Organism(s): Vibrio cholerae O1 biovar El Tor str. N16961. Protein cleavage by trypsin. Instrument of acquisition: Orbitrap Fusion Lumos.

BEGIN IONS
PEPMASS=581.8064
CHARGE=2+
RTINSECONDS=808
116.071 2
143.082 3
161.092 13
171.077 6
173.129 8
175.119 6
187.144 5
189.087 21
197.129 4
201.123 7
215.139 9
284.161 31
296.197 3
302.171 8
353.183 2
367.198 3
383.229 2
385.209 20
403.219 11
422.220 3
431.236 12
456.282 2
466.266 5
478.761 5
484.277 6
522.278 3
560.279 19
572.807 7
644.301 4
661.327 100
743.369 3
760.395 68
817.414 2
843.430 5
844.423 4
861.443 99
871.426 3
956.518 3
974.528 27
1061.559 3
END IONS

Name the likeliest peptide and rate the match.
TSLTVTEQQR
Assignment confidence: 99%

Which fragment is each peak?
a(2): 161.092
b(2)-H2O: 171.077
int SL-CO: 173.129
y(1): 175.119
int LT-CO: 187.144
b(2): 189.087
int LT-H2O: 197.129
int SL: 201.123
int LT: 215.139
b(3)-H2O: 284.161
b(3): 302.171
b(4)-H2O: 385.209
b(4): 403.219
y(7)-H2O++: 422.220
y(3): 431.236
y(8)-H2O++: 478.761
b(5)-H2O: 484.277
y(9)-H2O++: 522.278
y(4): 560.279
precursor-H2O++: 572.807
y(5)-NH3: 644.301
y(5): 661.327
y(6)-NH3: 743.369
y(6): 760.395
y(7)-H2O: 843.430
y(7)-NH3: 844.423
y(7): 861.443
y(8)-H2O: 956.518
y(8): 974.528
y(9): 1061.559